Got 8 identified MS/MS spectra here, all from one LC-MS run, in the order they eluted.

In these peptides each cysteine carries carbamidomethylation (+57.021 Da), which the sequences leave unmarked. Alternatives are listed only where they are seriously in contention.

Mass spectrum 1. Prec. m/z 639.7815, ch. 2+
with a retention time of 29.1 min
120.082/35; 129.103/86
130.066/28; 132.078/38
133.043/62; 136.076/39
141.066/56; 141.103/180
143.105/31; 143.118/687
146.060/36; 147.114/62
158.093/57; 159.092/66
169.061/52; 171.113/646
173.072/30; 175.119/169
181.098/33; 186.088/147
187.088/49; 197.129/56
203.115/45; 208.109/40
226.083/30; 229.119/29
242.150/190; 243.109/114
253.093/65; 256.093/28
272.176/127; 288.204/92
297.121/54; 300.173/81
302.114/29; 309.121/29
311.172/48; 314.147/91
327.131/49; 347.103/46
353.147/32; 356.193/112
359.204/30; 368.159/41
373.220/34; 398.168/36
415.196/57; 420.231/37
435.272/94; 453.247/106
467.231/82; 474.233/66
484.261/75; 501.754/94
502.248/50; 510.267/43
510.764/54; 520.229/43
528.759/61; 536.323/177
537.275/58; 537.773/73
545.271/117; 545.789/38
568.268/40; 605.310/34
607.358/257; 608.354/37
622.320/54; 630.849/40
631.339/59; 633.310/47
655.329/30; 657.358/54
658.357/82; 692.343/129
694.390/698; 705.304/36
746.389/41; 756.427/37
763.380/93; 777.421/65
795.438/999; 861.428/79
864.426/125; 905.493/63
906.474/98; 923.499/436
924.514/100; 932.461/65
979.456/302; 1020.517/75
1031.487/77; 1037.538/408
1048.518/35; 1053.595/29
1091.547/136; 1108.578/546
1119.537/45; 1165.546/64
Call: ADCADLLEDEK
Match confidence: fairly high
Fragment assignments: 129.103 [y1-H2O]; 133.043 [imm. C(cam)]; 147.114 [y1]; 169.061 [b2-H2O]; 347.103 [b3]; 520.229 [y4]; 633.310 [y5]; 746.389 [y6]; 861.428 [y7]; 932.461 [y8]

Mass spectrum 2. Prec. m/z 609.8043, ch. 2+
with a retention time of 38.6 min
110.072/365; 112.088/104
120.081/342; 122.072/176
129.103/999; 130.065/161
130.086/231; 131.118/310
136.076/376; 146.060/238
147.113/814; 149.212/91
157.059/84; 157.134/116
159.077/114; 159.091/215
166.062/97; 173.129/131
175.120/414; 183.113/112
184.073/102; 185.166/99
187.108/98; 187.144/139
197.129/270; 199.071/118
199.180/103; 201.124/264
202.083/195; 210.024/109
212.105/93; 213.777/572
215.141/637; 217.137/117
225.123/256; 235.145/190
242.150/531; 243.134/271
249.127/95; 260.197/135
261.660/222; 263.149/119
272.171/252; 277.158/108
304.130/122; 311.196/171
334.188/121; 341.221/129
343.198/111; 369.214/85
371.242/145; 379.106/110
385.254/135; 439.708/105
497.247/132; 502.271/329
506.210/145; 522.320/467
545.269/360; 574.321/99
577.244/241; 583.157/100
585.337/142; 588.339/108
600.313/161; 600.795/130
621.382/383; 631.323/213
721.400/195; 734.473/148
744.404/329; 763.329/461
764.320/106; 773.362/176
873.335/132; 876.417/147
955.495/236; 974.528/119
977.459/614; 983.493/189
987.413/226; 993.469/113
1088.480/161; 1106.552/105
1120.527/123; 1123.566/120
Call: LQTIWADEDK
Match confidence: high
Fragment assignments: 129.103 [y1-H2O]; 130.086 [y1-NH3]; 147.113 [y1]; 159.091 [imm. W]; 225.123 [b2-NH3]; 242.150 [b2]; 343.198 [b3]; 506.210 [y4]; 577.244 [y5]; 600.795 [p-H2O++]; 763.329 [y6]; 876.417 [y7]; 977.459 [y8]

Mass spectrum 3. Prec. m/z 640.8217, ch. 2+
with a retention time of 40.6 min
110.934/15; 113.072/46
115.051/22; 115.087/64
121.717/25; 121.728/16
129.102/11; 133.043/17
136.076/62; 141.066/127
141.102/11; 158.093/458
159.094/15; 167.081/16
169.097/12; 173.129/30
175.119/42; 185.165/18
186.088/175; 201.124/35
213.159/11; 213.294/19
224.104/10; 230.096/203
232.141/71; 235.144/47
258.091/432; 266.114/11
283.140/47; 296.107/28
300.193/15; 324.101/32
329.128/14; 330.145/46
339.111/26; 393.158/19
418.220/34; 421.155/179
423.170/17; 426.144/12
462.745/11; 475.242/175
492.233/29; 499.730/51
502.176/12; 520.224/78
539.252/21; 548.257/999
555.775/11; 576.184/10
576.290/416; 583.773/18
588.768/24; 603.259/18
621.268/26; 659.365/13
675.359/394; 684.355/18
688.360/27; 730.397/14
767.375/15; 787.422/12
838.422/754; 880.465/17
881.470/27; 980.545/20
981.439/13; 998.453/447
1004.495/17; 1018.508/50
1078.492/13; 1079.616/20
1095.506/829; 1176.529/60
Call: YVSNSAWANIR
Match confidence: fairly high
Fragment assignments: 136.076 [imm. Y]; 158.093 [y1-NH3]; 159.094 [imm. W]; 175.119 [y1]; 235.144 [a2]; 659.365 [y5]; 730.397 [y6]; 1018.508 [y9]

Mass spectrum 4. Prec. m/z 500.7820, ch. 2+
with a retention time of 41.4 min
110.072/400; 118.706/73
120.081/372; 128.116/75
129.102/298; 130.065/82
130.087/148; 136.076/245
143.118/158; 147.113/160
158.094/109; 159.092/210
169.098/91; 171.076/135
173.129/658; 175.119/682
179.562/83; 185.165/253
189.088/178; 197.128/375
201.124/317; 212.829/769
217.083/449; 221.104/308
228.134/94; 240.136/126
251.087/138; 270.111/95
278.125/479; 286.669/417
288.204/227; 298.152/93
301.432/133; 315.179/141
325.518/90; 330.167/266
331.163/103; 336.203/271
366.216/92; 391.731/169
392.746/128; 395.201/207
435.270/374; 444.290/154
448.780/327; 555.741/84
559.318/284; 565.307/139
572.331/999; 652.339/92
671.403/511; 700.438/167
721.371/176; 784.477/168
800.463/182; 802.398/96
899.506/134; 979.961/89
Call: TDLVHFIR
Match confidence: high
Fragment assignments: 110.072 [imm. H]; 120.081 [imm. F]; 158.094 [y1-NH3]; 175.119 [y1]; 189.088 [a2]; 217.083 [b2]; 286.669 [y4++]; 288.204 [y2]; 330.167 [b3]; 336.203 [y5++]; 392.746 [y6++]; 435.270 [y3]; 572.331 [y4]; 671.403 [y5]; 784.477 [y6]; 899.506 [y7]

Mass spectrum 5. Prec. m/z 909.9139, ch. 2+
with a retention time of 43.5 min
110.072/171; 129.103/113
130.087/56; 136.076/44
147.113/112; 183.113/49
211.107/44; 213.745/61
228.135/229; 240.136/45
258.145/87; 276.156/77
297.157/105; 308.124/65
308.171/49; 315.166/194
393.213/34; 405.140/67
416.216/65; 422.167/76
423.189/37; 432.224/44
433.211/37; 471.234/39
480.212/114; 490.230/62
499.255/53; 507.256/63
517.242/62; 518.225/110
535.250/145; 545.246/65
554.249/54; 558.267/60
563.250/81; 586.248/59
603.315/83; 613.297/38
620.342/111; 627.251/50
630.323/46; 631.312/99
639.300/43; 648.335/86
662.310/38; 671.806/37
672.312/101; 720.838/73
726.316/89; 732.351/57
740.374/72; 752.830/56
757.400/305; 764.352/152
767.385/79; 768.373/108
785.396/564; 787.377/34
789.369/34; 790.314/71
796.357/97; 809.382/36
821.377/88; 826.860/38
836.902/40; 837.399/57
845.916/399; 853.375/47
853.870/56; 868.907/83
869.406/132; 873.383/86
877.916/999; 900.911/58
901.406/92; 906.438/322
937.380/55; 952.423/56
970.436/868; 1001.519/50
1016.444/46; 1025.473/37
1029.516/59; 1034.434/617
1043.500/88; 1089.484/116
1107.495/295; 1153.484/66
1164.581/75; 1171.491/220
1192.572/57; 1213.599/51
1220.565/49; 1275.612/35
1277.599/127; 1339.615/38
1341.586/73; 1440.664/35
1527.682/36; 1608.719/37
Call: LNSYGIHPFYM(+15.99)GM(+15.99)EK
Match confidence: high
Fragment assignments: 110.072 [imm. H]; 129.103 [y1-H2O]; 130.087 [y1-NH3]; 136.076 [imm. Y]; 147.113 [y1]; 211.107 [b2-NH3]; 228.135 [b2]; 258.145 [y2-H2O]; 276.156 [y2]; 297.157 [b3-H2O]; 308.124 [internal-SYG]; 308.171 [internal-GIH]; 315.166 [b3]; 416.216 [y4-CH4SO]; 422.167 [internal-NSYG]; 423.189 [y3]; 433.211 [b8-NH3++]; 471.234 [internal-YGIH]; 480.212 [y4]; 507.256 [a5]; 517.242 [b5-H2O]; 518.225 [b5-NH3]; 535.250 [b5]; 554.249 [y9-CH4SO++]; 563.250 [y5-CH4SO]; 586.248 [y9++]; 620.342 [a6]; 627.251 [y5]; 630.323 [b6-H2O]; 631.312 [b6-NH3]; 648.335 [b6]; 720.838 [y12-CH4SO++]; 726.316 [y6-CH4SO]; 752.830 [y12++]; 757.400 [a7]; 764.352 [y13-CH4SO++]; 767.385 [b7-H2O]; 768.373 [b7-NH3]; 785.396 [b7]; 790.314 [y6]; 796.357 [y13++]; 821.377 [y14-CH4SO++]; 853.375 [y14++]; 853.870 [y14++ isotope]; 873.383 [y7-CH4SO]; 877.916 [p-CH4SO++]; 900.911 [p-H2O++]; 901.406 [p-NH3++]; 937.380 [y7]; 970.436 [y8-CH4SO]; 1001.519 [a9]; 1029.516 [b9]; 1034.434 [y8]; 1107.495 [y9-CH4SO]; 1153.484 [y9-H2O]; 1164.581 [a10]; 1171.491 [y9]; 1192.572 [b10]; 1275.612 [b11-CH4SO]; 1277.599 [y11-CH4SO]; 1339.615 [b11]; 1341.586 [y11]; 1440.664 [y12-CH4SO]; 1608.719 [b14-CH4SO]

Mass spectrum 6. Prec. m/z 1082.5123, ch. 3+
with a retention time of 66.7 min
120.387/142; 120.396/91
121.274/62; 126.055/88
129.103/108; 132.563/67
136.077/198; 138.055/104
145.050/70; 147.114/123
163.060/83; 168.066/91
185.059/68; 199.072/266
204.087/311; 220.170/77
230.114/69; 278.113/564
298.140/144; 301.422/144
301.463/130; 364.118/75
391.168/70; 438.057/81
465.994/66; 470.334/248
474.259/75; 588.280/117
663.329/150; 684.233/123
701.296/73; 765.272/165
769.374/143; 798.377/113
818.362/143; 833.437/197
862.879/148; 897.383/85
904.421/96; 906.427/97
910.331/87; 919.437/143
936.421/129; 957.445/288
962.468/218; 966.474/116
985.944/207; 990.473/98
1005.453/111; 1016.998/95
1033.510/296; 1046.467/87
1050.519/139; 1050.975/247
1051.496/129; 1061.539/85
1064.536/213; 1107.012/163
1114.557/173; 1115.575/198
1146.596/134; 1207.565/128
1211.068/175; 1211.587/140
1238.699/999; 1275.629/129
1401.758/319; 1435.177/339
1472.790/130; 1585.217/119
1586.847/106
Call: YNVPVDHPRPESYSDDVELAEGLSTEAQK
Match confidence: fairly high
Fragment assignments: 129.103 [y1-H2O]; 136.077 [imm. Y]; 147.114 [y1]; 278.113 [b2]; 663.329 [y6]; 833.437 [y8]; 904.421 [b8-H2O]; 919.437 [y17-NH3++]; 936.421 [b16++]; 962.468 [y9]; 985.944 [b17++]; 1033.510 [y10]; 1107.012 [b19++]; 1146.596 [y11]; 1211.068 [y22++]; 1275.629 [y12]; 1435.177 [y26++]

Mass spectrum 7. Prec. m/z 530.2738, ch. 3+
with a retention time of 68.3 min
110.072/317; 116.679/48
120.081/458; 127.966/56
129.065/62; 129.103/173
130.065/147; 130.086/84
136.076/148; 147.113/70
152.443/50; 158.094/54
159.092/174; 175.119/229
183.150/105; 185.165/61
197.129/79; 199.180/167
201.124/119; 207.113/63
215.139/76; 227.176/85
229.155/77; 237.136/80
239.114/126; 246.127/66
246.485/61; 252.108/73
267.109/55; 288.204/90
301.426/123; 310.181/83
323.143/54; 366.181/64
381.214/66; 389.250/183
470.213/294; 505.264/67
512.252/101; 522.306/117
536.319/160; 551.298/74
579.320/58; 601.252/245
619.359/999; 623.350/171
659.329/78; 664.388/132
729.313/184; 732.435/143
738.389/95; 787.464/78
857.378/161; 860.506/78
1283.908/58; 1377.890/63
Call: HNAFMQQLPLSFR
Match confidence: high
Fragment assignments: 110.072 [imm. H]; 120.081 [imm. F]; 158.094 [y1-NH3]; 175.119 [y1]; 201.124 [internal-LS]; 252.108 [b2]; 310.181 [y5++]; 323.143 [b3]; 470.213 [b4]; 522.306 [y4]; 551.298 [y9-H2O++]; 601.252 [b5]; 619.359 [y5]; 729.313 [b6]; 732.435 [y6]; 857.378 [b7]; 860.506 [y7]

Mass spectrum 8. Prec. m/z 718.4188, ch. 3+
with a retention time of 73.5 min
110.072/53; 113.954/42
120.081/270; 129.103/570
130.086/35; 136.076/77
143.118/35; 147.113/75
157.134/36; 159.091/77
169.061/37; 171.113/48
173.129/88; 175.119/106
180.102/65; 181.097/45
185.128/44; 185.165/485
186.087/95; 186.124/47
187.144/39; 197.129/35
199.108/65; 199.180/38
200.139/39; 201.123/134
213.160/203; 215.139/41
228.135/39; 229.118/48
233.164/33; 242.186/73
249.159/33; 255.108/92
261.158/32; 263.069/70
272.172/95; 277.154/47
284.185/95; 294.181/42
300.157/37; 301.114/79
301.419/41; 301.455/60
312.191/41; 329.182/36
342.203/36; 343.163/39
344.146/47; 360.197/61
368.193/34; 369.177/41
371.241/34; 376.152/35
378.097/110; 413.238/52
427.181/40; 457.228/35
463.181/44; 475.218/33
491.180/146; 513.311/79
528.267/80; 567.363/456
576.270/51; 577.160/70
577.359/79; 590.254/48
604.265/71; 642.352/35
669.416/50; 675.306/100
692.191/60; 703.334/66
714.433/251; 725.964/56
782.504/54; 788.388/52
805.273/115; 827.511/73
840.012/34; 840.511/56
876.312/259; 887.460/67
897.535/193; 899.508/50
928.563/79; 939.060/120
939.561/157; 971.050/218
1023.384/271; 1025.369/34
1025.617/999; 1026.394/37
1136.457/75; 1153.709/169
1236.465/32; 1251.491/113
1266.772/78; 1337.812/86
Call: VLM(+15.99)DDLIALKPTIFPVVPR
Match confidence: high
Fragment assignments: 120.081 [imm. F]; 157.134 [internal-IA-CO]; 171.113 [internal-PT-CO]; 175.119 [y1]; 181.097 [internal-PT-H2O]; 185.128 [internal-IA]; 185.165 [a2]; 186.124 [y3++]; 187.144 [internal-TI-CO]; 197.129 [internal-PV]; 199.108 [internal-PT]; 201.123 [internal-DL-CO]; 213.160 [b2]; 215.139 [internal-TI]; 229.118 [internal-DL]; 242.186 [internal-LK]; 263.069 [internal-M(+15.99)D]; 272.172 [y2]; 284.185 [y5++]; 294.181 [internal-PTI-H2O]; 312.191 [internal-PTI]; 342.203 [internal-DLI]; 344.146 [internal-DDL]; 360.197 [b3]; 371.241 [y3]; 376.152 [internal-LM(+15.99)D]; 378.097 [internal-M(+15.99)DD]; 413.238 [internal-DLIA]; 457.228 [internal-DDLI]; 475.218 [b4]; 491.180 [internal-LM(+15.99)DD]; 513.311 [y9++]; 567.363 [y5]; 577.359 [y10++]; 590.254 [b5]; 669.416 [y12++]; 703.334 [b6]; 714.433 [y6]; 725.964 [y13++]; 782.504 [y14++]; 827.511 [y7]; 840.012 [y15++]; 840.511 [y15++ isotope]; 887.460 [b8]; 897.535 [y16++]; 928.563 [y8]; 971.050 [y17++]; 1025.617 [y9]; 1153.709 [y10]

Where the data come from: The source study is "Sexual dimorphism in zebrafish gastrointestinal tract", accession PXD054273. Taxonomy: Danio rerio. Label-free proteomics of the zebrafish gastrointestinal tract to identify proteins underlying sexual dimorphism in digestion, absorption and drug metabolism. Conditions of this sample: material: gastrointestinal tract. Protein cleavage by trypsin. Peptides were fragmented with HCD and the spectra were recorded on Q Exactive HF.